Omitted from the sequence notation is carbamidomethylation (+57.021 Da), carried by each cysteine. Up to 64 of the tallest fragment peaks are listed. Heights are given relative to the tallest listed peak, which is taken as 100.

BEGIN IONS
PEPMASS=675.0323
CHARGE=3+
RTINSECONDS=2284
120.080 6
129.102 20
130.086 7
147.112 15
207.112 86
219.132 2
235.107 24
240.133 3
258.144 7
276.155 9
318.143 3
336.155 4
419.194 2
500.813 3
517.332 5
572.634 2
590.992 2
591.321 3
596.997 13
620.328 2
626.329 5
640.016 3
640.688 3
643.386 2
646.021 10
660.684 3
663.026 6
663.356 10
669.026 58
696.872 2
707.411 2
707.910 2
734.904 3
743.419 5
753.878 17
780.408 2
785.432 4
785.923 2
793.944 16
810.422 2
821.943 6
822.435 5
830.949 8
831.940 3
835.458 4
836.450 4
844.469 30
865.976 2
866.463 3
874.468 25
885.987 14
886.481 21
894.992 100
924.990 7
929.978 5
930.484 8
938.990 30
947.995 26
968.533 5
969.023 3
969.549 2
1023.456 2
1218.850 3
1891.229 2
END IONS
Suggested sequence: SFTTTAEREIVRDIKEK
Confidence: 0.99
Mass error: +0.2 ppm | Observed mass: 2022.075 Da
Fragment matches: [(894.992, "y15++"), (207.112, "a2"), (669.026, "prec-H2O+++"), (844.469, "y14++"), (938.990, "b16++"), (874.468, "b15++"), (235.107, "b2"), (886.481, "y15-NH3++"), (129.102, "y1-H2O"), (753.878, "b13++"), (793.944, "y13++"), (147.112, "y1"), (885.987, "y15-H2O++"), (596.997, "y15+++"), (646.021, "y16+++"), (276.155, "y2"), (930.484, "b16-NH3++"), (258.144, "y2-H2O"), (130.086, "y1-NH3"), (120.080, "imm. F"), (743.419, "y12++"), (968.533, "y16++"), (929.978, "b16-H2O++"), (517.332, "y4"), (336.155, "b3"), (785.432, "y13-NH3++"), (835.458, "y14-H2O++"), (500.813, "y8++"), (318.143, "b3-H2O"), (734.904, "y12-NH3++"), (419.194, "b4-H2O"), (643.386, "y10++"), (810.422, "b14++")]

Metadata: Sample: Homo sapiens. Fragment ions were generated by HCD.